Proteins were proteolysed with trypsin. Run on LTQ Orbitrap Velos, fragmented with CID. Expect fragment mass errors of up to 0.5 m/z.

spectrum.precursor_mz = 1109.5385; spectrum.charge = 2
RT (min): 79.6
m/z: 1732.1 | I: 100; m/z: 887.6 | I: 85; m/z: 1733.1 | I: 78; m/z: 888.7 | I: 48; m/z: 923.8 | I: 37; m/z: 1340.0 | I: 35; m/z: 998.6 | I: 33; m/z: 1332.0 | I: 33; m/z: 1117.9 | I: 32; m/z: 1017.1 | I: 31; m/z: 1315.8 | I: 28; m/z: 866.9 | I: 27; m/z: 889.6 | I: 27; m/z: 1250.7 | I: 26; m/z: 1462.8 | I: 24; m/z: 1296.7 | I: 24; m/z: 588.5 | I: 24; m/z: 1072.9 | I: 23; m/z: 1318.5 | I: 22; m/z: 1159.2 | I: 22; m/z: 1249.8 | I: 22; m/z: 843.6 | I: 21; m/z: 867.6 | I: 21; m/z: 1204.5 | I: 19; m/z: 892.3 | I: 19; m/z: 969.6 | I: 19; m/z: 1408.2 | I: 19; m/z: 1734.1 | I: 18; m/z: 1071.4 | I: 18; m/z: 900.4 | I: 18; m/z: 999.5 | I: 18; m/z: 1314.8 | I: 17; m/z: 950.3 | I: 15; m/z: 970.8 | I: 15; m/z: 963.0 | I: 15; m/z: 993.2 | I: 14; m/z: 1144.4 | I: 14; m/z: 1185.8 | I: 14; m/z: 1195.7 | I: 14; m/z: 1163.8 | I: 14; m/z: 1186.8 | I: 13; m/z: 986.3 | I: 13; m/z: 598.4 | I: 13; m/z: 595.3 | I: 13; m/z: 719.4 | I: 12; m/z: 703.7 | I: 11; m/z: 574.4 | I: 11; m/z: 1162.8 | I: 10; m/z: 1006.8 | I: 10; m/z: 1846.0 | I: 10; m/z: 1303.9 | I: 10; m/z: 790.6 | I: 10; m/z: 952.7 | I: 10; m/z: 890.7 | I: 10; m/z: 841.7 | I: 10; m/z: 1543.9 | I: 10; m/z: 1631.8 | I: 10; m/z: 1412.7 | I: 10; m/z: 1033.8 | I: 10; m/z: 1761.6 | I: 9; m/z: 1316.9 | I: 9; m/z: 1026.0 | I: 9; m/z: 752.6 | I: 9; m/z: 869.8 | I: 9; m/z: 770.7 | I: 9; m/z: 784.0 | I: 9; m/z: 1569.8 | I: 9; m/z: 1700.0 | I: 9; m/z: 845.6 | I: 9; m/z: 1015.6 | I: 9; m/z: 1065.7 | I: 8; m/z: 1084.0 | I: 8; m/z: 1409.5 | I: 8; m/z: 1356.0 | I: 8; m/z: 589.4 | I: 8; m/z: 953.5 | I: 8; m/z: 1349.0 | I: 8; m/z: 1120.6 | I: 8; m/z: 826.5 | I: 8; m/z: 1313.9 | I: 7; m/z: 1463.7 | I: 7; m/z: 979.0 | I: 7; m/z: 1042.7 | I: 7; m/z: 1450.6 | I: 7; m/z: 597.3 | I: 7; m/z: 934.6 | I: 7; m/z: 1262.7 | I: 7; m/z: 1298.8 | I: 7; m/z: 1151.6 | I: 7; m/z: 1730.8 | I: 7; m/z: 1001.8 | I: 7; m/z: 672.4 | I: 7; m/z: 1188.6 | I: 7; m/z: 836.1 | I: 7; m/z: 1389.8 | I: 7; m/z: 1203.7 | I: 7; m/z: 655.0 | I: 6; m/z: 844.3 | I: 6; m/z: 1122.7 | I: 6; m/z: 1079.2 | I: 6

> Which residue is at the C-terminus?
Lysine, K.

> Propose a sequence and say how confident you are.
TGTLNPGDNVSFQPSDVGGEVK
How sure: secure
Lower-ranked matches: none close

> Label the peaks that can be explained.
| m/z | ion |
|---|---|
| 588.5 | y6+ |
| 589.4 | y6+ 13C |
| 703.7 | y7+ |
| 790.6 | y8+ |
| 887.6 | y9+ |
| 888.7 | y9+ 13C |
| 923.8 | y18++ |
| 952.7 | b10-NH3+ |
| 969.6 | b10+ |
| 970.8 | b10+ 13C |
| 998.6 | y10-NH3+ |
| 999.5 | y10-NH3+ 13C |
| 1015.6 | y10+ |
| 1162.8 | y11+ |
| 1185.8 | b12-H2O+ |
| 1203.7 | b12+ |
| 1249.8 | y12+ |
| 1313.9 | b13-H2O+ |
| 1314.8 | b13-NH3+ |
| 1332.0 | b13+ |
| 1349.0 | y13+ |
| 1462.8 | y14+ |
| 1463.7 | y14+ 13C |
| 1732.1 | y17+ |
| 1733.1 | y17+ 13C |
| 1846.0 | y18+ |

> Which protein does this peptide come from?
Elongation factor 1-alpha (tuf, A0A6C0USX6), residues 247 to 268; the same sequence is also encoded elsewhere (other genes: 1).

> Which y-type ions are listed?
y6, y7, y8, y9, y10, y11, y12, y13, y14, y17 and y18.